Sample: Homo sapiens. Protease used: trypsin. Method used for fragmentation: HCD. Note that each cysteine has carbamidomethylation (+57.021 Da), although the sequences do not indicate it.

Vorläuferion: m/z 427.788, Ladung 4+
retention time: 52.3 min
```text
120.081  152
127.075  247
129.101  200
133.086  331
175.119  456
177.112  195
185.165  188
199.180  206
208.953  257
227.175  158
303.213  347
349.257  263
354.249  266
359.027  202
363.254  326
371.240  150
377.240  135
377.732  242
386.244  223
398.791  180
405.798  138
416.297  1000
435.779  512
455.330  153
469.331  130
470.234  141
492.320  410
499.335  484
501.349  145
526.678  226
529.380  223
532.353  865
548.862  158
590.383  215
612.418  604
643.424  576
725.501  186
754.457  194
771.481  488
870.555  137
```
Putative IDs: {"ITRLKLLVQNILKR": 0.99}
Modified residues: none | Chemical formula: C78H146N24O18 | Theoretical neutral mass: 1707.1247 Da | Explained intensity: 73% | Protein match: Ephexin-1 (NGEF, Q8N5V2) | Residues: 416-429 | Taxon: Homo sapiens | Observed mass: 1707.123 Da | Order not shown by the fragments: T2-R3, L4-K5
Assigned peaks: 175.119 y1; 199.180 LL-CO internal; 227.175 LL internal; 303.213 y2; 354.249 b6-H2O^2+; 363.254 b6^2+; 371.240 b3; 377.732 y6-NH3^2+; 386.244 y6^2+; 416.297 y3; 435.779 y7^2+; 469.331 b8^2+; 492.320 y8^2+; 499.335 TRLK internal; 529.380 y4; 532.353 y13^3+; 548.862 y9^2+; 590.383 b10^2+; 612.418 b5; 643.424 y5; 725.501 b6; 754.457 y6-NH3; 771.481 y6; 870.555 y7